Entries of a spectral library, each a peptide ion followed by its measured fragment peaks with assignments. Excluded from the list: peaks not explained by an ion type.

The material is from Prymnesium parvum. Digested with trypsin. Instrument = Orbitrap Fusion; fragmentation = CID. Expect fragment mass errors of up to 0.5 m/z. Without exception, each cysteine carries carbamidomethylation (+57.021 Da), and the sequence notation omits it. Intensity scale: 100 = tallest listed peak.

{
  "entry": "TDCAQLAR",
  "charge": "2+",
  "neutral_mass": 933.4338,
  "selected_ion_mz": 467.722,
  "mz_array": [175.2,189.1,217.1,246.2,359.2,359.7,377.2,417.1,430.2,448.2,458.7,487.3,488.3,558.3,559.3,576.1,671.3,672.3,689.3,718.4,719.4,742.3,760.3,761.3],
  "intensity_array": [29,19,47,52,53,42,20,10,7,21,92,43,15,52,22,14,6,8,14,100,39,6,16,6],
  "label": ["y1","a2","b2","y2","y3","y6²⁺","b3","y7²⁺","b4-H2O","b4","p-H2O²⁺","y4","y4+i","y5","y5+i","b5","b6-H2O","b6-NH3","b6","y6","y6+i","b7-H2O","b7","b7+i"]
}
How sure: 99%